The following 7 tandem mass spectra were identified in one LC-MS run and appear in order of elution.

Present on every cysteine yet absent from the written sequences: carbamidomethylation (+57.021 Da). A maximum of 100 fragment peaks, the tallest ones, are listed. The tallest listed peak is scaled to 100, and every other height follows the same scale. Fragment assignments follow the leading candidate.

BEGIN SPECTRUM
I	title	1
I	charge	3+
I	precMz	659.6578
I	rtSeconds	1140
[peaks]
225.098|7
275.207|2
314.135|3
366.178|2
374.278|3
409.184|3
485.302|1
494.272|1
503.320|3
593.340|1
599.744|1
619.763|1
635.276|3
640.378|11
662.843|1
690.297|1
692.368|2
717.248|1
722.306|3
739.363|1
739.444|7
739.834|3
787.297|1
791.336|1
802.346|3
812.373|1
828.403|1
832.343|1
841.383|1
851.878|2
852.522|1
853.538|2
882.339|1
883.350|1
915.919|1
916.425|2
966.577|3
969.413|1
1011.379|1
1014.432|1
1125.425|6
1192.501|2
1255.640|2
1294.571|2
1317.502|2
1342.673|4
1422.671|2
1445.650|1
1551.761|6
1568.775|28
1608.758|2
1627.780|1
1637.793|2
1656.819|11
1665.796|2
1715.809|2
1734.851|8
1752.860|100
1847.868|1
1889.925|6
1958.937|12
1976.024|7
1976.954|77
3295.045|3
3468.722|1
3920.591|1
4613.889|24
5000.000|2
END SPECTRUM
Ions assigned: y2 +KK (275.21), y3 +V (374.28), y4 +E (503.32), y5 +H (640.38), y6 +V (739.44), y7 +L (852.52), y8 +N (966.58), y10 +CE (1255.64), y11 +S (1342.67), y13 +PE (1568.78), y14^2 +S (828.40), y15 +P (1752.86), y16 +H (1889.93), b2 +SH (225.10), b4 +PS (409.18), b6 +PE (635.28), b7 +S (722.31), b8 +C (882.34), b9 +E (1011.38), b10 +N (1125.43), b11^2 +L (619.76), b14^2 +VHE (802.35), b15^2 +V (851.88), b16^2 +K (915.92), y4-18 (485.30), y11-18^2 (662.84), y13-17 (1551.76), y14-18 (1637.79), y15-18 (1734.85), precursor (1976.95), int. SPE (314.14), int. VHE (366.18), int. HEVK (494.27), int. PESCEN (717.25), b16^2+i (916.43)
Suggested sequence: SHPSPESCENLVHEVKK
Estimated probability: 0.99
Next best: none close
Precursor mass error: +4.7 ppm

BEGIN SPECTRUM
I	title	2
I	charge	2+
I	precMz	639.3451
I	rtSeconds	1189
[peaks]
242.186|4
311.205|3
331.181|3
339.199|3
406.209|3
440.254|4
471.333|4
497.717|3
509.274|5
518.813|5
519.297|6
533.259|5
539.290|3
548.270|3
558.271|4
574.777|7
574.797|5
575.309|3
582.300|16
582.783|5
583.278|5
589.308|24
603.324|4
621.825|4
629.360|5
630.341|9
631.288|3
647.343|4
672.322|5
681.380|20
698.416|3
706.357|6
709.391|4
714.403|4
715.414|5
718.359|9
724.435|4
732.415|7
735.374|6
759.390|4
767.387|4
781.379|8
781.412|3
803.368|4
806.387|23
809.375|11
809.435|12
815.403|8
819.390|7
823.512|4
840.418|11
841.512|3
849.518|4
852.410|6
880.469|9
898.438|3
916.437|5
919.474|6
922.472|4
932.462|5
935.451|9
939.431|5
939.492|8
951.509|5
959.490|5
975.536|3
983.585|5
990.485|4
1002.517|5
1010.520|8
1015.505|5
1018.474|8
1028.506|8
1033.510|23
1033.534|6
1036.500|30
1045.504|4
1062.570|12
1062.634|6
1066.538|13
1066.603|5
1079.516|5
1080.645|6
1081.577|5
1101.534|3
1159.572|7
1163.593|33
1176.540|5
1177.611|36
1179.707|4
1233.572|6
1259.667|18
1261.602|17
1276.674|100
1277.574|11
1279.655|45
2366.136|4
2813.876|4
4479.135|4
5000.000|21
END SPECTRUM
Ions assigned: y3 +MQK (406.21), y4 +I (519.30), y6 +SE (735.37), y8 +EA (935.45), y9 +T (1036.50), b2 +IK (242.19), b6 (630.34), b7 +E (759.39)
Suggested sequence: IKTEASEIMQK
Estimated probability: 0.90
Next best: none close
Precursor mass error: +4.7 ppm
Likely interfering peptide: LPDAAQGAQHIR, 2+, precursor 638.85. Ions: y6 (681.38), y7 (809.44), y9 (951.51), y10 (1066.54), y11 (1163.59)

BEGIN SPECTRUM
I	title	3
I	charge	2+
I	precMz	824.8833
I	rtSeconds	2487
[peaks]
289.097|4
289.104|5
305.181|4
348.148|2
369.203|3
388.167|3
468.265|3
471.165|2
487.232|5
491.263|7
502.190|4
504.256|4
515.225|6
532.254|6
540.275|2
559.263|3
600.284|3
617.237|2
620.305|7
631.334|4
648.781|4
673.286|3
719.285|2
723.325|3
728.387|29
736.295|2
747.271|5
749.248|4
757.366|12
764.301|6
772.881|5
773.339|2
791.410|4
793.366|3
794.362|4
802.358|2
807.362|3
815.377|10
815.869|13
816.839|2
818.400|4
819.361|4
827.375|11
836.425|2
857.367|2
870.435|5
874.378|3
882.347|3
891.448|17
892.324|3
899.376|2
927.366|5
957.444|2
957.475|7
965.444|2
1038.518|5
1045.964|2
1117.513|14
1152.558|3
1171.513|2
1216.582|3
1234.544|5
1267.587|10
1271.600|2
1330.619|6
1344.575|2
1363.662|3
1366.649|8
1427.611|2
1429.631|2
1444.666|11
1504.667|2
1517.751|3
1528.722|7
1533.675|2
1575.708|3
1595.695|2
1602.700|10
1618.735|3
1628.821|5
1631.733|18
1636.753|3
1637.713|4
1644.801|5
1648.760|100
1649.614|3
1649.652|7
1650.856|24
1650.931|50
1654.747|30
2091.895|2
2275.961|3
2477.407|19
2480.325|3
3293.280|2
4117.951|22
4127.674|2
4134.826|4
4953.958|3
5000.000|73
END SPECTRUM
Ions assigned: y3 +TGK (305.18), y4 +W (491.26), y5 +E (620.31), y6 +H (757.37), y7 +I (870.44), y8 +S (957.48), y9 +C (1117.51), y9^2 (559.26), y10 +V (1216.58), y11 +N (1330.62), y12 +N (1444.67), b5 (532.25), b9^2 (515.23), b11 +EW (1344.58), b12^2 +T (723.33), y10-17^2 (600.28), b8-18 (874.38), b12-18 (1427.61), a5 (504.26), precursor-18^2 (815.87), precursor (1648.76)
Suggested sequence: GFNNVCSIHEWTGK
Estimated probability: 0.99
Next best: none close
Precursor mass error: +3.4 ppm

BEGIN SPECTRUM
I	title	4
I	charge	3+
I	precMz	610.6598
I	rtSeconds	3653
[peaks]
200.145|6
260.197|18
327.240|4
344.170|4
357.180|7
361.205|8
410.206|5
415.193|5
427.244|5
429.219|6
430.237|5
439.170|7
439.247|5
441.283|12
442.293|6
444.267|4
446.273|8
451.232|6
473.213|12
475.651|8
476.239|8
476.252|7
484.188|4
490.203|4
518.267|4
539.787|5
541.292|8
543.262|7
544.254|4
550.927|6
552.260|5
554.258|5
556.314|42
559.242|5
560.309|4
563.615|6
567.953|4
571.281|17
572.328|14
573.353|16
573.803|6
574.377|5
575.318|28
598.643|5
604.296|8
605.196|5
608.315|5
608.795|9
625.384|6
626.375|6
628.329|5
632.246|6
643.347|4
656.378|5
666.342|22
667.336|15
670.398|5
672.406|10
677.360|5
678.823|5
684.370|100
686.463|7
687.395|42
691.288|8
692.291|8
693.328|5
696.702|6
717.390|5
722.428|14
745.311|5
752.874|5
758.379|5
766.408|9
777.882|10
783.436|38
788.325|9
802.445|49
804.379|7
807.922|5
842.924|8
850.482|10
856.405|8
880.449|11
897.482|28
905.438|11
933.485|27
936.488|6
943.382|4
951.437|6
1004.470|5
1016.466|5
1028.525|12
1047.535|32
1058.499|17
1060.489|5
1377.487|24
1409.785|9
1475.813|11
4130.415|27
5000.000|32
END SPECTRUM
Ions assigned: y2 +IK (260.20), y3 +W (446.27), y4 +E (575.32), y6 +NI (802.45), y7 +M (933.49), y8 +N (1047.54), y9^2 +V (573.80), b4 (441.28), b5 +D (556.31), b6 +Q (684.37), b7 +V (783.44), b8 +N (897.48), b9 +M (1028.53), b11^2 +NI (628.33), y5-18 (670.40), y14-17^2 (842.92), b6-17 (667.34), b7-17 (766.41), b8-17 (880.45), a6 (656.38), int. IDQ (357.18)
Suggested sequence: KQAIDQVNMNIEWIK
Estimated probability: 0.99
Next best: none close
Precursor mass error: +3.8 ppm

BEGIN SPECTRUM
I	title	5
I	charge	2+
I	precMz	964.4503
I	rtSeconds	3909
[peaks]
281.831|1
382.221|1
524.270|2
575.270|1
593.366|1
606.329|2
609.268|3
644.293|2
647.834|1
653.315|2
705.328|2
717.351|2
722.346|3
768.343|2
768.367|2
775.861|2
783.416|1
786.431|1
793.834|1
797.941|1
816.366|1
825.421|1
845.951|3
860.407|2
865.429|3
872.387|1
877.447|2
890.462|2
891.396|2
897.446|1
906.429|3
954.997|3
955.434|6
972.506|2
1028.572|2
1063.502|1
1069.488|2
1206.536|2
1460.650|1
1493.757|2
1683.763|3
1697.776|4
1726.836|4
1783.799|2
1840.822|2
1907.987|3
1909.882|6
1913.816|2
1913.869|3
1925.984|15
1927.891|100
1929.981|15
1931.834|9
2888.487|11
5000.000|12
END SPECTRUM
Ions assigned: y4 (524.27), y5 +E (653.32), y6 +D (768.34), y9 +LGM (1069.49), y10 +H (1206.54), y14 (1683.76), b5 (609.27), b6 +I (722.35), b8 +HL (972.51), b15^2 (891.40), b6-17 (705.33), precursor-18^2 (955.43), precursor (1927.89)
Suggested sequence: FPSNYIHLGMDEVYDK
Estimated probability: 0.90
Next best: none close
Precursor mass error: +2.0 ppm

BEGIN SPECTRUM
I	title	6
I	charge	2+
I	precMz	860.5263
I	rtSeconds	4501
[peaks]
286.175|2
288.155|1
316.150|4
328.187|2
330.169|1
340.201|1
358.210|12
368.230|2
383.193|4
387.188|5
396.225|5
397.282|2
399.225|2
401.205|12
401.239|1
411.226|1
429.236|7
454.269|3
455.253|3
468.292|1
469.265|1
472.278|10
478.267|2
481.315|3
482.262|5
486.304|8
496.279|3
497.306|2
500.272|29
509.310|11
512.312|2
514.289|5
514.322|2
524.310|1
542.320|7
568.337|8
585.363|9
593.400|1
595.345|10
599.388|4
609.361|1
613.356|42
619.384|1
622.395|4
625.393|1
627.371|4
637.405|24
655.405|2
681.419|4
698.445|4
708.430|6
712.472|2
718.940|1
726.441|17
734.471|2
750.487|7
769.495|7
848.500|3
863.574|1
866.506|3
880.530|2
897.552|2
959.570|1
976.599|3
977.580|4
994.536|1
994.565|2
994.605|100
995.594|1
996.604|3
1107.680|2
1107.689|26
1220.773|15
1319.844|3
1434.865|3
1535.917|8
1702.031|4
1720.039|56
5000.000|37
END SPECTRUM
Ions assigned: y3 +PNK (358.21), y4 +K (486.30), y5 +L (599.39), y6 +L (712.47), y7 +G (769.50), y8 +Q (897.55), y9 +P (994.61), y10 +L (1107.69), y11 +L (1220.77), y12 +V (1319.84), y13 +D (1434.87), y14 +T (1535.92), b3 +ALT (286.18), b4 +D (401.21), b5 +V (500.27), b6 +L (613.36), b7 +L (726.44), y3-18 (340.20), y4-18 (468.29), y8-17 (880.53), y9-17 (977.58), b4-18 (383.19), b5-18 (482.26), b6-18 (595.35), b7-18 (708.43), a5 (472.28), a6 (585.36), a7 (698.45), precursor (1720.04), int. TDV (316.15), int. DVL (328.19), int. LTD (330.17), int. LPQG (396.23), int. LTDV (429.24), int. PQGLL (509.31), int. PQGLLK (637.41)
Suggested sequence: ALTDVLLPQGLLKPNK
Estimated probability: 0.99
Next best: none close
Precursor mass error: +5.0 ppm

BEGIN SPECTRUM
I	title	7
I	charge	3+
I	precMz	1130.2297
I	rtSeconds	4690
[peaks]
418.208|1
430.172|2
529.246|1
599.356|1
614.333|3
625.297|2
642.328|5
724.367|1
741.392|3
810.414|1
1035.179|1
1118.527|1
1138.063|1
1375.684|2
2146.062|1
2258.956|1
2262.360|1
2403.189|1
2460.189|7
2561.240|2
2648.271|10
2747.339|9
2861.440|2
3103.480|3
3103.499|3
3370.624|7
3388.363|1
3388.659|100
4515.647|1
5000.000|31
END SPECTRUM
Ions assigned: y5 (599.36), y19 (2146.06), y21 +EQ (2403.19), y22 +G (2460.19), y23 +T (2561.24), y24 +S (2648.27), y25 +V (2747.34), y28 +DQI (3103.50), y28^3 (1035.18), b4 (529.25), b5 +I (642.33), b6 +V (741.39), b5-17 (625.30), b6-17 (724.37), b7-18 (810.41), a5 (614.33), precursor (3388.66), int. WDQ (430.17)
Suggested sequence: VWDQIVSTGEQMADIHQTIASNLHDNIQPK
Estimated probability: 0.90
Next best: none close
Precursor mass error: +4.6 ppm

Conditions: The biological source of the sample is Adineta vaga. Recorded for this sample: material: whole animal soluble protein extract. Proteins were cut into peptides with trypsin. The experiment used timsTOF Pro as its mass spectrometer.